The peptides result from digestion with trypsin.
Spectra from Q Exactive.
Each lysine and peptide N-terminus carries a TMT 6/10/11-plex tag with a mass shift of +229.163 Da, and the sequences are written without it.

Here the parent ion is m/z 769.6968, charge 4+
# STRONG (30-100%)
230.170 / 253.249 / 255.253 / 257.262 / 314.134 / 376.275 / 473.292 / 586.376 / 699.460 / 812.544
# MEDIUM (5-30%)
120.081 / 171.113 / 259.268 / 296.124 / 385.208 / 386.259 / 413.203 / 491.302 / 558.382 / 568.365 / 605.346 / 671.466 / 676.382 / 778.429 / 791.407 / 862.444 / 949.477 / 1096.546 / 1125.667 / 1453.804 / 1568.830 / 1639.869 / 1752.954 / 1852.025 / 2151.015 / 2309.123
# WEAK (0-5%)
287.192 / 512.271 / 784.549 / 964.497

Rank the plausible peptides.
GVSLLLPTDVVIADKFSADANDK (prob. 0.99)

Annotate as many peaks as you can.
120.081: imm F
230.170: cleaved tag
287.192: b1+
296.124: int. PTD-H2O
314.134: int. PTD
376.275: y1+
386.259: b2+
413.203: int. PTDV
473.292: b3+
491.302: y2+
512.271: int. PTDVV
558.382: a4+
568.365: b4-H2O+
586.376: b4+
605.346: y3+
671.466: a5+
676.382: y4+
699.460: b5+
784.549: a6+
791.407: y5+
812.544: b6+
862.444: y6+
949.477: y7+
1096.546: y8+
1125.667: b9+
1453.804: y9+
1568.830: y10+
1639.869: y11+
1752.954: y12+
1852.025: y13+

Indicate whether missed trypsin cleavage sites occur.
1 found, after K15.